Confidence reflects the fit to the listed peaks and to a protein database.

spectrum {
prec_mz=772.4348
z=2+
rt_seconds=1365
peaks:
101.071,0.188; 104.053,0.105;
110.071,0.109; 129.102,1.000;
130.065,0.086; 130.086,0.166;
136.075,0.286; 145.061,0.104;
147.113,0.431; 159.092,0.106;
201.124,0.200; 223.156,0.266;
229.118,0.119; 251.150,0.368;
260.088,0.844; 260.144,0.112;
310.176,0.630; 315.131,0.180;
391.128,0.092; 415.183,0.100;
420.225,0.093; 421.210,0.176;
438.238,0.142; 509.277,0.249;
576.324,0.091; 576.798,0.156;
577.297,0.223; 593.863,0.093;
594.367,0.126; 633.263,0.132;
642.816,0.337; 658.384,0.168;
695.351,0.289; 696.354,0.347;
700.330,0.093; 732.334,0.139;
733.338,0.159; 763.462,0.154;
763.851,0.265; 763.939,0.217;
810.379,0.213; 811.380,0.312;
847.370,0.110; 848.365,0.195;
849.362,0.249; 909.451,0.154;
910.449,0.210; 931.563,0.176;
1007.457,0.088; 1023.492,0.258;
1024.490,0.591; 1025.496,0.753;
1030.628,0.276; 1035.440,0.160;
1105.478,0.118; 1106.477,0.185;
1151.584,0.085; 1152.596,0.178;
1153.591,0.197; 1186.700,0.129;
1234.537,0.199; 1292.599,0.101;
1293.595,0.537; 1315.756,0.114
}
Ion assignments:
y1 147.113
y8 931.563
y9 1030.628
y11²⁺ 593.863
y12 1315.756
y12²⁺ 658.384
b2 229.118
b4 415.183
y1-H2O 129.102
y1-NH3 130.086
a2 201.124
imm(Q) 101.071
y11²⁺ isotope 594.367
Best candidate: EVEGVVNKLSLTQK
Certainty: 90%
PTMs: none; Molecular formula: C67H118N18O23; Monoisotopic mass: 1542.8617 Da; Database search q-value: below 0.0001; Source protein: Multifunctional fusion protein (secD, B2UL50)
Another precursor seems to contribute: SGDMKNVDWAQYK (2+, m/z 771.36): b2 145.061, b3 260.088, y2 310.176, b4 391.128, y3 438.238, b6 633.263, y5 695.351, b7 732.334, y6 810.379, y7 909.451, y8 1023.492, y9 1151.584

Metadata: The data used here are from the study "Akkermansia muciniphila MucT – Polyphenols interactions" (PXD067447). The sample under study is from Akkermansia muciniphila ATCC BAA-835. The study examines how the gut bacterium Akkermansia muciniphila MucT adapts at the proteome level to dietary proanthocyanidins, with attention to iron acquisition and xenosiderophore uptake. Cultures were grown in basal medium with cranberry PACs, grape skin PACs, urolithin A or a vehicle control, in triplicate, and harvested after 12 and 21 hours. Peptides were generated by digestion with trypsin. The fragmentation method was HCD, and the measurements were made on Orbitrap Exploris 480.